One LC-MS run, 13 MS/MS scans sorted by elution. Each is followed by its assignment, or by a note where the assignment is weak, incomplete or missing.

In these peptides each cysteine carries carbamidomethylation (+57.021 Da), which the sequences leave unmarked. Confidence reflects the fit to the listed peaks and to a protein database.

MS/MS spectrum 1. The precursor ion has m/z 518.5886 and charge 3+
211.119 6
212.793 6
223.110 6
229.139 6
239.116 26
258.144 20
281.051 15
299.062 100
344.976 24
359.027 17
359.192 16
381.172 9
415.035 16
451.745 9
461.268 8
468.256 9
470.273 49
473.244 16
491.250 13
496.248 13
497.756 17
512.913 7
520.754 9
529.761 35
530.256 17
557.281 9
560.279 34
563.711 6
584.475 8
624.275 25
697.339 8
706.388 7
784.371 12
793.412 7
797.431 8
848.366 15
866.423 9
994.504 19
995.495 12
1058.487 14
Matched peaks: y5 624.28, y6^2 +H 381.17, y7 +S 848.37, y9 +PL 1058.49, y9^2 529.76, b2 +SK[+42.0106] 258.14, b3 +T 359.19, b4 +H 496.25, b6 +PL 706.39, b7 +S 793.41, y4-CH4SO 473.24, y5-CH4SO 560.28, y6-CH4SO 697.34, y7-CH4SO 784.37, y9-CH4SO 994.50, y9-CH4SO^2 497.76, y9-H2O^2 520.75, a4 468.26, precursor-NH3^3 512.91
Suggested sequence: SK[+42.0106]THPLSHSSM[+15.9949]QR
Confidence: favoured, 80%
Competing matches: -
Observed mass: 1552.744 Da

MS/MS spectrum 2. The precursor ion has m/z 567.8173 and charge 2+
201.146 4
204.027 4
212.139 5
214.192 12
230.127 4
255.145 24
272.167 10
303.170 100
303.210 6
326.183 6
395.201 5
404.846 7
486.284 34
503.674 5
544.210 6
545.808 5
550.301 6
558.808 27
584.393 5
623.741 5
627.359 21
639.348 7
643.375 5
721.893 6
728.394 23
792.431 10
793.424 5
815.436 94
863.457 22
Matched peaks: no ion series assigned
Suggested sequence: not identified
Observed mass: 1133.620 Da

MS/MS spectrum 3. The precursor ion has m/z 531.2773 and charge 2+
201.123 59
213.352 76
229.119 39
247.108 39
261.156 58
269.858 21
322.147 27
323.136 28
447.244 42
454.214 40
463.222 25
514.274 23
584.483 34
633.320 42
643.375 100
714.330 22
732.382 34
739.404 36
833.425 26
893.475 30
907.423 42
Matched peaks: y2 +NK 261.16, y4 +SD 463.22, y5 +K[+42.0106] 633.32, y6 +V 732.38, y7 +T 833.43, b2 +VE 229.12, a2 201.12
Suggested sequence: VETVK[+42.0106]SDNK
Confidence: probable, 90%
Competing matches: -
Precursor mass error: -0.0 ppm
Bonds covered: 5 of 8
Observed mass: 1060.540 Da

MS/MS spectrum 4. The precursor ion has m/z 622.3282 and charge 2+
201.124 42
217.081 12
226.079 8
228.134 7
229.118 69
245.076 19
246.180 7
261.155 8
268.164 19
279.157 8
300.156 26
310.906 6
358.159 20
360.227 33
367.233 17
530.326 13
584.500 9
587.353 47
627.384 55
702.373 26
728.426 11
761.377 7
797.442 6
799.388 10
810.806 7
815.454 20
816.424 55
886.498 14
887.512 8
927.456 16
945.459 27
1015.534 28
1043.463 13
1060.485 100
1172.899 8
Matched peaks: y2 +NK 261.16, y3 +V 360.23, y4 +K[+42.0106] 530.33, y5 +P 627.38, y6 +T 728.43, y7 +S 815.45, y8 +A 886.50, y9 +E 1015.53, b2 +VE 229.12, b3 +E 358.16, y7-H2O 797.44, a2 201.12, internal PK[+42.0106] 268.16, internal PK[+42.0106]V 367.23
Suggested sequence: VEEASTPK[+42.0106]VNK
Confidence: secure, 99%
Competing matches: -
Precursor mass error: -3.0 ppm
Bonds covered: 8 of 10
Observed mass: 1242.642 Da

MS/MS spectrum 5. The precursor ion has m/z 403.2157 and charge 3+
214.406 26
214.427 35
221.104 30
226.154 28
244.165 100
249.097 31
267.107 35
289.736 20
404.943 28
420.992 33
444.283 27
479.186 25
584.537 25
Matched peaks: y2 +PK 244.17, y4 +SL 444.28, b2 +EH 267.11, y2-H2O 226.15, b2-H2O 249.10, b4-H2O 479.19
Suggested sequence: EHTEPK[+42.0106]SLPK
Confidence: probable, 85%
Competing matches: -
Precursor mass error: +0.7 ppm
Bonds covered: 3 of 9
Observed mass: 1206.625 Da

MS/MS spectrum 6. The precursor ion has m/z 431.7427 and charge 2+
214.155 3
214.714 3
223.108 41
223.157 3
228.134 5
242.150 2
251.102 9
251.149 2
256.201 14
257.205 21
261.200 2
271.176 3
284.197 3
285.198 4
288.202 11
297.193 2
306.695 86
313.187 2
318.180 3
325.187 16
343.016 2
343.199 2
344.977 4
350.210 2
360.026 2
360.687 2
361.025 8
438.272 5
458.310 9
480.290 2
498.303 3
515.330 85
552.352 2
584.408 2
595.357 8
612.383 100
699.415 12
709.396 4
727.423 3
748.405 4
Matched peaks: y2 +LR 288.20, y3 +K[+42.0106] 458.31, y4 +G 515.33, y5 +P 612.38, y5^2 306.70, y6 +S 699.42, y6^2 350.21, b2 +YS 251.10, y2-NH3 271.18, y4-NH3 498.30, y5-NH3 595.36, a2 223.11, internal GK[+42.0106] 228.13, internal K[+42.0106]L-CO 256.20, internal K[+42.0106]L 284.20, internal PGK[+42.0106] 325.19, internal PGK[+42.0106]L 438.27
Suggested sequence: YSPGK[+42.0106]LR
Confidence: probable, 95%
Competing matches: -
Precursor mass error: -0.0 ppm
Bonds covered: 5 of 6
Observed mass: 861.471 Da

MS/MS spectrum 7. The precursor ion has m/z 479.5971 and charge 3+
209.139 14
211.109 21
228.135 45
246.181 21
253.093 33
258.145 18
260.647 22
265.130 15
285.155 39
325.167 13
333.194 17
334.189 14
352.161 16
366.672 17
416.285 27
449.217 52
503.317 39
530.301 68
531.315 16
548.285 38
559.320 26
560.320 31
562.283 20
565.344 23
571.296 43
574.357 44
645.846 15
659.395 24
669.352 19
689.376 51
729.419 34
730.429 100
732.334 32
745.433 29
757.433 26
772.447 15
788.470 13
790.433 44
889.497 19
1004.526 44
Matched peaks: y2 +VK 246.18, y3 +K[+42.0106] 416.29, y4 +S 503.32, y5 +A 574.36, y6 +D 689.38, y7 +T 790.43, y8 +V 889.50, y9 +D 1004.53, y10^2 +H 571.30, y12^2 +PV 669.35, b5 548.29, b12^2 645.85, y10-H2O^2 562.28, internal PVH 334.19, internal VHD 352.16, internal PVHD 449.22
Suggested sequence: VPVHDVTDASK[+42.0106]VK
Confidence: secure, 99%
Competing matches: -
Precursor mass error: +1.7 ppm
Bonds covered: 11 of 12
Observed mass: 1435.769 Da

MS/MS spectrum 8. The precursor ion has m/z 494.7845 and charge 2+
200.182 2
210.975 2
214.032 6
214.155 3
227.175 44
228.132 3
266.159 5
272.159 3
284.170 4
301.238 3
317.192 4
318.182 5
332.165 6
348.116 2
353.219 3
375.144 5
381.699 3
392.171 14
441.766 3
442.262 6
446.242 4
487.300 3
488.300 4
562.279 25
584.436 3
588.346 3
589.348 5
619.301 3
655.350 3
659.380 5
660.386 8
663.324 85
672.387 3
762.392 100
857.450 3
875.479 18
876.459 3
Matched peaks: y3 +CGR 392.17, y4 +K[+42.0106] 562.28, y5 +T 663.32, y5^2 332.17, y6 +V 762.39, y6^2 381.70, y7 +L 875.48, b2 +LL 227.18, y3-NH3 375.14, internal TK[+42.0106] 272.16
Suggested sequence: LLVTK[+42.0106]CGR
Confidence: probable, 95%
Competing matches: -
Precursor mass error: +0.9 ppm
Bonds covered: 5 of 7
Observed mass: 987.554 Da

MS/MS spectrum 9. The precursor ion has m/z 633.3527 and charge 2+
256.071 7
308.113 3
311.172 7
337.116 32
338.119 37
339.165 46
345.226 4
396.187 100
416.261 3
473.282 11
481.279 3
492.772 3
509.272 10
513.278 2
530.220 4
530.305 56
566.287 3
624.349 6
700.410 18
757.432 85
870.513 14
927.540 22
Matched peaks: no ion series assigned
Suggested sequence: not identified
Observed mass: 1264.691 Da

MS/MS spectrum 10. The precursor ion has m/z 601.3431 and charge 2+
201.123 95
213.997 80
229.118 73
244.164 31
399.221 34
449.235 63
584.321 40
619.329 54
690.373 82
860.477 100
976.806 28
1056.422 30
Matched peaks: y5 449.24, y6 +K[+42.0106] 619.33, y7 +A 690.37, y9 +GI 860.48, b2 +DL 229.12, b4 +IG 399.22, a2 201.12
Suggested sequence: DLIGIAK[+42.0106]TGSGK
Confidence: secure, 99%
Competing matches: -
Precursor mass error: +0.2 ppm
Bonds covered: 6 of 11
Observed mass: 1200.672 Da

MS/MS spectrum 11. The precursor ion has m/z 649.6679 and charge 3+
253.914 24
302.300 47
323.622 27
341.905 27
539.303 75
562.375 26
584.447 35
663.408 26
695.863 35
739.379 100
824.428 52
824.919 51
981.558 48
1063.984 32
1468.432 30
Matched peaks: y4 539.30, y8 981.56, y13^2 695.86, y14^2 +S 739.38, y15^2 +K[+42.0106] 824.43
Suggested sequence: [+42.0106]-AWK[+42.0106]SGGASHSELIHNLR
Confidence: probable, 90%
Competing matches: -
Precursor mass error: +3.1 ppm
Bonds covered: 5 of 16
Observed mass: 1945.982 Da

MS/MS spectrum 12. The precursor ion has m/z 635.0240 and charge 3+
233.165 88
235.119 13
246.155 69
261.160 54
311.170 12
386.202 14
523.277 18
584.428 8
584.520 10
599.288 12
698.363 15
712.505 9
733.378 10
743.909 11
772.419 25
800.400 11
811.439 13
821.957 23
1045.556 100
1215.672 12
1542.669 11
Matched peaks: y2 +AR 246.16, y5 +THD 599.29, y6 +V 698.36, y7 +L 811.44, y9 +PH 1045.56, y9^2 523.28, y11 +GI 1215.67, y13^2 +TK[+42.0106] 743.91, y14^2 +G 772.42, y15^2 +V 821.96, b2 +IF 261.16, a2 233.17, internal PH 235.12, internal GTK[+42.0106]G 386.20
Suggested sequence: IFVGTK[+42.0106]GIPHLVTHDAR
Confidence: secure, 99%
Competing matches: -
Precursor mass error: +1.4 ppm
Bonds covered: 9 of 16
Observed mass: 1902.050 Da

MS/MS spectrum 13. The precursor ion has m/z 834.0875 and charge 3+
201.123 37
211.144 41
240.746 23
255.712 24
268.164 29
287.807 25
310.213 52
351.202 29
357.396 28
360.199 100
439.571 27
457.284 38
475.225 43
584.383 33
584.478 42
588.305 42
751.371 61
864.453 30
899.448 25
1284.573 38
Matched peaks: y3 +GQR 360.20, y4 +D 475.23, y5 +L 588.31, y6 +Y 751.37, y7 +L 864.45, y11 1284.57, a2 201.12, internal PL 211.14, internal PK[+42.0106] 268.16, internal VPL 310.21
Suggested sequence: EVPLVFPK[+42.0106]TYGESM[+15.9949]LYLDGQR
Confidence: probable, 85%
Competing matches: -
Precursor mass error: +2.0 ppm
Bonds covered: 6 of 20
Observed mass: 2499.241 Da

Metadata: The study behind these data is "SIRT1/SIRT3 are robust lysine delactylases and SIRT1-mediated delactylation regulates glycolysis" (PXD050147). Organism of origin: Homo sapiens. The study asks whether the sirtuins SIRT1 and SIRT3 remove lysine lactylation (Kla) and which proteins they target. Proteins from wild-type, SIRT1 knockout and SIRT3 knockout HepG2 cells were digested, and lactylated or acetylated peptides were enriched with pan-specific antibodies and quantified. The sample: strain: HepG2; material: cells; health: hepatoblastoma; genotype: wild type; extract: lysine acetylation peptide enrichment (pan anti-Kac). The sample was digested using trypsin. Acquired on Q Exactive HF with HCD.